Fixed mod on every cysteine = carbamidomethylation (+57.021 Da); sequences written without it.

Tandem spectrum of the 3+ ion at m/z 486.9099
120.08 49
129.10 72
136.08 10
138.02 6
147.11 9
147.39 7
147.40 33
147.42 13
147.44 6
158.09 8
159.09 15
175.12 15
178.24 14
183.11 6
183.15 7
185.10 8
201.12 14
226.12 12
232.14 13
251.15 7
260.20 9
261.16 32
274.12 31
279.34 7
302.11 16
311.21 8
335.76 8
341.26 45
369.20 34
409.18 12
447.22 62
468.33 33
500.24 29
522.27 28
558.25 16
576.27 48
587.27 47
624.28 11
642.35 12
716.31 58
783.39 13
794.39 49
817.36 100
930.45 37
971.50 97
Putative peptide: KVDWLTESMHGR (confidence 99%)
Modified residues: none | Precursor mass error: -0.5 ppm | Share of listed intensity explained: 32% | Order not fixed by the main ion series: K1-W4
Peaks accounted for: y1-NH3 (158.09), imm(W) (159.09), y1 (175.12), y3++ (185.10), y2 (232.14), y3 (369.20), y7++ (409.18), y4 (500.24), y5 (587.27), y6 (716.31), y7 (817.36), y8 (930.45)

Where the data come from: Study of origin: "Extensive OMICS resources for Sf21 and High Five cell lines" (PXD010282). Species in the dataset: Spodoptera frugiperda and Trichoplusia ni. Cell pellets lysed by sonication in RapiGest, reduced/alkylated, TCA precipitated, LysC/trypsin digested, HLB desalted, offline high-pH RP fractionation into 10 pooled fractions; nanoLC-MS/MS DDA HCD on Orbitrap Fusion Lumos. Digestion protease: trypsin. Charge deconvolution was applied to those fragments whose charge was readable.